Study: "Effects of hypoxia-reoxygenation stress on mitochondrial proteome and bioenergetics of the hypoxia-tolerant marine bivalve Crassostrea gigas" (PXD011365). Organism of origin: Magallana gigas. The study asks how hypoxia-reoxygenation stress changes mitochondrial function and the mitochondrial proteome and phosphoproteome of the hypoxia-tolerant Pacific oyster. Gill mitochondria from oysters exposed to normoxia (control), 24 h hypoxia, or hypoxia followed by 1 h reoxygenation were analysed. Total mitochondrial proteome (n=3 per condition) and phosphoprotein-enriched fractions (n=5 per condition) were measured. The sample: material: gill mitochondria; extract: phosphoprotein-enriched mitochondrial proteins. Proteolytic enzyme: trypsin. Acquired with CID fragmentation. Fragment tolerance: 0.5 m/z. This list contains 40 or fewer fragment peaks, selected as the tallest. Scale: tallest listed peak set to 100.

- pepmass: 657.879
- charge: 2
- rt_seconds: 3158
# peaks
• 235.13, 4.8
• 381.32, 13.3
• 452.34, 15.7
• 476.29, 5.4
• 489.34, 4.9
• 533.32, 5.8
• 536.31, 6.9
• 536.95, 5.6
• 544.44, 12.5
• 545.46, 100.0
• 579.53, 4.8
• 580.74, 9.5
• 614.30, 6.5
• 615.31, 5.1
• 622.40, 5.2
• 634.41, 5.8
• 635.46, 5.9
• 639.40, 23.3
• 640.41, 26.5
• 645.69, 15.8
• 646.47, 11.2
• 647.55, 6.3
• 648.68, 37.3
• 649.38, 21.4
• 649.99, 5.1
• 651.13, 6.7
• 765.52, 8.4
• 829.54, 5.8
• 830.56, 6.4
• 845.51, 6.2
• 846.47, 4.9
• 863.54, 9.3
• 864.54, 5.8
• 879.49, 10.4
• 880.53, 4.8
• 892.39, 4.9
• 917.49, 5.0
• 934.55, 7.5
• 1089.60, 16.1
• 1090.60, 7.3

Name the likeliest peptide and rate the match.
- GPAPLNLTVAPHK | 0.99

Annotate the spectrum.
545.46: y(10)^2; 648.68: precursor-H2O^2; 1089.60: y(10); 452.34: y(4); 381.32: y(3); 879.49: y(8); 580.74: y(11)^2; 863.54: b(9); 765.52: y(7); 934.55: b(10); 1090.60: y(10) iso1; 536.31: y(10)-H2O^2; 845.51: b(9)-H2O; 634.41: y(6)-H2O; 864.54: b(9) iso1; 917.49: b(10)-NH3; 880.53: y(8) iso1

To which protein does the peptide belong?
Cytochrome b-c1 complex subunit Rieske, mitochondrial (C9WSW8), residues 241 to 253 (other genes whose proteins hold it: 3).